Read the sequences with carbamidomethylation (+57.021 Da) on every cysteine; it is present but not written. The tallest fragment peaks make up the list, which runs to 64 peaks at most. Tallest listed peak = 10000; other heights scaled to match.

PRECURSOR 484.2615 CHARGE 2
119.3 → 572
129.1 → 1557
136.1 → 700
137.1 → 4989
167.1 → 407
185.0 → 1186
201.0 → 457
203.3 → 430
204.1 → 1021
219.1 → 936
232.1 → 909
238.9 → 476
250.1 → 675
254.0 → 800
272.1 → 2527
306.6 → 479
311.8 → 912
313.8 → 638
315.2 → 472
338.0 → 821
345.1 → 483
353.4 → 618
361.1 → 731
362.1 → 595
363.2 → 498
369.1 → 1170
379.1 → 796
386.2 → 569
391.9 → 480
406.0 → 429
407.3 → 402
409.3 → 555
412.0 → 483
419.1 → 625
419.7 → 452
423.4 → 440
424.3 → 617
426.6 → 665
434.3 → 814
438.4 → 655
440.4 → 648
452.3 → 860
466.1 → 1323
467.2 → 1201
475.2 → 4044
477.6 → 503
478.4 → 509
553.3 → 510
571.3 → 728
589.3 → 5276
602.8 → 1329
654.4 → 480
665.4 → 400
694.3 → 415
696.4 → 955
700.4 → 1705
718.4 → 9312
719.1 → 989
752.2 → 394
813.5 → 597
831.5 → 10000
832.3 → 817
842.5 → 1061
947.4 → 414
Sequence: K[Label:13C(6)15N(2)]LESTESR[Label:13C(6)15N(4)] - very high
Mods: a heavy SILAC label on K1 and a heavy SILAC label on R8
Formula: C26[13C]12H68N6[15N]6O16
Error: -1.7 ppm
Explained intensity: 53%
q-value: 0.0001
Observed mass: 966.508 Da
Residues whose order the peaks leave open: T5-E6
Peak annotations: 185.0 [y(1)], 272.1 [y(2)], 589.3 [y(5)], 718.4 [y(6)], 831.5 [y(7)], 250.1 [b(2)], 379.1 [b(3)], 466.1 [b(4)], 696.4 [b(6)], 167.1 [y(1)-H2O], 571.3 [y(5)-H2O], 700.4 [y(6)-H2O], 813.5 [y(7)-H2O], 232.1 [b(2)-H2O], 475.2 [precursor-H2O^2], 832.3 [y(7) M+1]

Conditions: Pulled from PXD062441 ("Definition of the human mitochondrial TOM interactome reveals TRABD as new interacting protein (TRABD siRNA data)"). Source species: Homo sapiens. Conditions of this sample: strain: HEK293 Flp-In T-REx; material: whole cell lysate; medium: SILAC DMEM high glucose with 10% dialyzed FBS; time: 72 h after siRNA transfection; silac mix: TRABD siRNA versus non-targeting siRNA. Enzymatic digestion was performed using trypsin. Tandem mass spectra were obtained on Orbitrap Ascend by means of HCD fragmentation. MS2 resolution: low (0.5 m/z tolerance).